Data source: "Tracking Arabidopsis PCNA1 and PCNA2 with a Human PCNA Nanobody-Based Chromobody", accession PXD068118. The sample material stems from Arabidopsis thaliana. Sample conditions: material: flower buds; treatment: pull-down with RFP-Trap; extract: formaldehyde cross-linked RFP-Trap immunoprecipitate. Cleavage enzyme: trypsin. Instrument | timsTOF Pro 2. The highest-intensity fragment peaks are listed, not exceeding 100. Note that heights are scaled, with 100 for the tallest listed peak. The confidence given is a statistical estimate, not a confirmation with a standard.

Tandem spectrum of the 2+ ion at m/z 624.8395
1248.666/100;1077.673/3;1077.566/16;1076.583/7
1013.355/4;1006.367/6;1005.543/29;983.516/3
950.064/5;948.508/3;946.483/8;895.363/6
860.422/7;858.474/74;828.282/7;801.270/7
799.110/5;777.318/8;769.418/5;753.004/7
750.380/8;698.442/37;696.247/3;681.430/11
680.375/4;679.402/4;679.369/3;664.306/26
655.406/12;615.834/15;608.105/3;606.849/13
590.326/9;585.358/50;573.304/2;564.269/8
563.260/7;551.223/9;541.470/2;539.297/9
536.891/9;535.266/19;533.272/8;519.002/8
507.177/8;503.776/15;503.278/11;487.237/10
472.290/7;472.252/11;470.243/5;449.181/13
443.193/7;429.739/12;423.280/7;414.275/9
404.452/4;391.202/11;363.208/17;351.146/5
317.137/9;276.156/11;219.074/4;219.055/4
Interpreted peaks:
ion	m/z
y(2)+	276.156
y(5)+	585.358
y(6)+	698.442
y(7)+	858.474
y(7)++	429.739
y(8)+	1005.543
y(8)++	503.278
y(9)+	1076.583
b(4)+	391.202
b(5)+	551.223
b(6)+	664.306
b(8)+	860.422
y(6)-NH3+	681.430
precursor-H2O++	615.834
precursor+	1248.666
int C(cam)IPV	470.243
Peptide: TAAFC(cam)IPVLEK (secure, 99%)
Error: +4.8 ppm
Bond coverage: 7 of 10